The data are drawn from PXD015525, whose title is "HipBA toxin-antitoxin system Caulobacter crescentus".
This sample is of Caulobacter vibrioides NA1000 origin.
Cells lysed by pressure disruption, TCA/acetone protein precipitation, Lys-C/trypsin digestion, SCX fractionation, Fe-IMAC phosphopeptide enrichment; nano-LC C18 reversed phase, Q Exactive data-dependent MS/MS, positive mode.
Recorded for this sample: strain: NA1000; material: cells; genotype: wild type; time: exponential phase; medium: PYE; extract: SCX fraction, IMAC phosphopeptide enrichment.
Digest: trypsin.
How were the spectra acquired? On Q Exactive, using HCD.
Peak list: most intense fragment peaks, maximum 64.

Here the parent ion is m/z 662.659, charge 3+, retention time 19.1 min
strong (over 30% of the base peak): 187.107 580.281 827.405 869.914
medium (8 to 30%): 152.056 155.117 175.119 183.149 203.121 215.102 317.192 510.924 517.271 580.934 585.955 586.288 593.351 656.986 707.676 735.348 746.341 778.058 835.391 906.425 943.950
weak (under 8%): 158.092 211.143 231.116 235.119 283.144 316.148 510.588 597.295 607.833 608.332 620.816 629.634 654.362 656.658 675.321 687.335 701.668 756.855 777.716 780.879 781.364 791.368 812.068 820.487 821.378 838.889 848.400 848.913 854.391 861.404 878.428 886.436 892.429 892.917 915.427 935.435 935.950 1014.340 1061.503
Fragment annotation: 175.119: y1; 317.192: y3; 517.271: y5; 746.341: y7; 580.281: y10^2+; 687.335: y12^2+; 878.428: y15^2+; 585.955: y15^3+; 943.950: y16^2+; 629.634: y16^3+; 231.116: b2; 827.405: b7; 620.816: b10^2+; 735.348: b12^2+; 835.391: b14^2+; 906.425: b16^2+; 158.092: y1-17; 869.914: y15-17^2+; 935.435: y16-17^2+; 203.121: a2; 656.658: precursor-18^3+; 656.986: precursor-17^3+; 187.107: int(VD-28); 215.102: int(VD); 597.295: int(PERVD); 586.288: y15^3+ isotope
Peptide matches:
1) VMPERVDAWRNDAEAAR (prob. 0.99)
PTMs: none
Calculated mass: 1984.9537 Da
From protein: Isoleucine--tRNA ligase (ileS, Q9AAA5)
Residues: 829-845
Taxon: Caulobacter vibrioides
Neutral mass: 1984.955 Da
Stretches of unproven order: P3-R5, V6-D7, A8-R10, N11-D12, A13-E14